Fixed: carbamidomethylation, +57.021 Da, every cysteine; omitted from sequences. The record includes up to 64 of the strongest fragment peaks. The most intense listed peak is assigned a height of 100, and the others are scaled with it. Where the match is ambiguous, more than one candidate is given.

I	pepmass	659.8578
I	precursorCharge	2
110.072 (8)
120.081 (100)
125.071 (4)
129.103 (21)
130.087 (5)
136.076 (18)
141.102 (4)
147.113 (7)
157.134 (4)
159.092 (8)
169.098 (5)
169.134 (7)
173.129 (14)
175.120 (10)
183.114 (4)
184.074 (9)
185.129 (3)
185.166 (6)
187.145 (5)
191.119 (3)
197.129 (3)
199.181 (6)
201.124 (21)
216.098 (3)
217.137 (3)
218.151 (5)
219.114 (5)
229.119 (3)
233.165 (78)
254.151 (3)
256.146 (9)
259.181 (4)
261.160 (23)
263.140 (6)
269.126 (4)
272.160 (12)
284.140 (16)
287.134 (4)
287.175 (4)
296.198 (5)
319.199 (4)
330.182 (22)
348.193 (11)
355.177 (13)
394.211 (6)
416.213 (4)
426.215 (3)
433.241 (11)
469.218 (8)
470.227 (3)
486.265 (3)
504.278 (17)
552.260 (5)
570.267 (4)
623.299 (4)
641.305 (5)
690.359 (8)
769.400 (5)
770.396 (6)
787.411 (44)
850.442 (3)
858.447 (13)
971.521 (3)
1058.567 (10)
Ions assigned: y1 +K at 147.113 | y2 +A at 218.151 | y3 +T at 319.199 | y4 +N at 433.241 | y5 +A at 504.278 | y6 +W at 690.359 | y7 +P at 787.411 | y7 2+ at 394.211 | y8 +A at 858.447 | y9 +L at 971.521 | y9 2+ at 486.265 | y10 +S at 1058.567 | b2 +FI at 261.160 | b3 +S at 348.193 | y1-H2O at 129.103 | y1-NH3 at 130.087 | y2-NH3 at 201.124 | y4-NH3 at 416.213 | y7-H2O at 769.400 | b3-H2O at 330.182 | a2 at 233.165 | internal AP-CO at 141.102 | internal LA-CO at 157.134 | internal AP at 169.098 | internal LA at 185.129 | internal NT at 216.098 | internal SLA-H2O at 254.151 | internal PW-CO at 256.146 | internal ANT-H2O at 269.126 | internal SLA at 272.160 | internal PW at 284.140 | internal ANT at 287.134 | internal APW at 355.177 | internal APWA at 426.215 | internal PWAN at 469.218 | internal PWANT at 570.267 | internal PWANTA at 641.305 | F immonium at 120.081 | W immonium at 159.092
Suggested sequence: FISLAPWANTAK (confidence 99%)
PTMs: none; Calculated mass: 1317.7081 Da; Explained intensity: 79%; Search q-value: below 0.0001; Species: Neurospora crassa; Precursor neutral mass: 1317.701 Da; Order taken from the database: F1-I2

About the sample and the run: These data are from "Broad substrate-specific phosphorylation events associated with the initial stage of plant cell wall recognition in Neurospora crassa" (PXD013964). Organism(s): Neurospora crassa. Experimental condition: strain: FGSC 2489; genotype: wild type; medium: Vogel's salts, pre-grown on 2% sucrose; treatment: D-xylose; dose: 2 mM; time: 2 minute. Proteolysis was carried out with trypsin. Analysis was carried out on Q Exactive.